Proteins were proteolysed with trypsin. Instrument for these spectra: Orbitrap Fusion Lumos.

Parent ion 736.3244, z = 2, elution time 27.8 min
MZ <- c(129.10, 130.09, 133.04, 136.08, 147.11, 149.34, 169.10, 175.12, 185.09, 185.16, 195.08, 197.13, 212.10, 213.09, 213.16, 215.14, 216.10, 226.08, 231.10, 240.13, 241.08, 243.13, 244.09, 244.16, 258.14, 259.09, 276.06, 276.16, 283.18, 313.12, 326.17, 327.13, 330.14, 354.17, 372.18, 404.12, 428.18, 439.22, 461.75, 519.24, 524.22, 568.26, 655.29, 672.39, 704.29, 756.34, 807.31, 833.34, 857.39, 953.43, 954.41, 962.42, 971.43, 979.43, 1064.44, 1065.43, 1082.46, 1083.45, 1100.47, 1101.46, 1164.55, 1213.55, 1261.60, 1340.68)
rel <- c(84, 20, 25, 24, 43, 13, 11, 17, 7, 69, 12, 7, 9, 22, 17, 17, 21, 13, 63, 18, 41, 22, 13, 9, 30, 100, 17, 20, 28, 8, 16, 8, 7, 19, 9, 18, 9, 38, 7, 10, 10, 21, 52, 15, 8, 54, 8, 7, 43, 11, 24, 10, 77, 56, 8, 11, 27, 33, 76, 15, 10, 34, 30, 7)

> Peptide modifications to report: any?
Modifications to report: none.

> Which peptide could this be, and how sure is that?
EELENTTSEYEK
Est. probability: 99%

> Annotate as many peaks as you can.
y1-18 at 129.10; y1-17 at 130.09; imm(Y) at 136.08; y1 at 147.11; int(EL-28) at 215.14; int(NT) at 216.10; int(EN-18) at 226.08; a2 at 231.10; b2-18 at 241.08; int(EL) at 243.13; int(EN) at 244.09; y2-18 at 258.14; b2 at 259.09; y2 at 276.16; b3-18 at 354.17; b3 at 372.18; y3 at 439.22; y4 at 568.26; y5 at 655.29; y6 at 756.34; y7 at 857.39; y8-18 at 953.43; y8-17 at 954.41; y8 at 971.43; y9-18 at 1082.46; y9-17 at 1083.45; y9 at 1100.47; y10 at 1213.55

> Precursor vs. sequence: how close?
Error -1.3 ppm vs. calculated m/z 736.3254.

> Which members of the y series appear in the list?
y1, y2, y3, y4, y5, y6, y7, y8, y9 and y10.